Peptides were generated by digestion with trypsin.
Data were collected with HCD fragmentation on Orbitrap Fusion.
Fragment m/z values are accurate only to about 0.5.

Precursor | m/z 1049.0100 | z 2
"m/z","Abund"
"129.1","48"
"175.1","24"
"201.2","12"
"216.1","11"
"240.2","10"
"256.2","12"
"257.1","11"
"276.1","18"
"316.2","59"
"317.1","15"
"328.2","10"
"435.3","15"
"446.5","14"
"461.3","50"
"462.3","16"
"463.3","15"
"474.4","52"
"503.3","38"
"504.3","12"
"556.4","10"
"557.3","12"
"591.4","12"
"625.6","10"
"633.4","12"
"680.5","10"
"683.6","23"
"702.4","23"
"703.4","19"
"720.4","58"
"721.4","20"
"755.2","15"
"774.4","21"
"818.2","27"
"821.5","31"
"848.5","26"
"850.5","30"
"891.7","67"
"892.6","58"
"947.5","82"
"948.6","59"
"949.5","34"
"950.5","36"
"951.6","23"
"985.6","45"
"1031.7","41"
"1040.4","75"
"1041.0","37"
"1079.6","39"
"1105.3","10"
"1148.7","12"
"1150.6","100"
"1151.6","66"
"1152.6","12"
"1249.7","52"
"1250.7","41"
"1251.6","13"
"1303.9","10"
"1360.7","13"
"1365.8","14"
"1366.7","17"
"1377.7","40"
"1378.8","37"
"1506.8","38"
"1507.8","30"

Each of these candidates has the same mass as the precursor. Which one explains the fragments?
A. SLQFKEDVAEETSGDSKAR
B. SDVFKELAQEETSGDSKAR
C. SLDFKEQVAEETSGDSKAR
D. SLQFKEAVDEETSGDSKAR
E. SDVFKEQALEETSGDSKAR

Choose C, SLDFKEQVAEETSGDSKAR.

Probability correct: 99%
Assignments:
- 175.1: y1 +R
- 461.3: y4 +SKA
- 633.4: y6 +GD
- 821.5: y8 +TS
- 950.5: y9 +E
- 1079.6: y10 +E
- 1150.6: y11 +A
- 1249.7: y12 +V
- 625.6: y12^2
- 1377.7: y13 +Q
- 1506.8: y14 +E
- 818.2: y15^2 +K
- 891.7: y16^2 +F
- 201.2: b2 +SL
- 316.2: b3 +D
- 463.3: b4 +F
- 591.4: b5 +K
- 848.5: b7 +EQ
- 947.5: b8 +V
- 702.4: b6-H2O
- 435.3: a4
- 680.5: y13-H2O^2 or b12-H2O^2
- 720.4: y7 or b6
- 1360.7: b12-NH3 or y13-NH3
- 1040.4: parent-H2O^2
- 462.3: y4 13C
- 948.6: b8 13C
- 951.6: y9 13C
- 1151.6: y11 13C
- 1250.7: y12 13C
- 1378.8: y13 13C
- 1507.8: y14 13C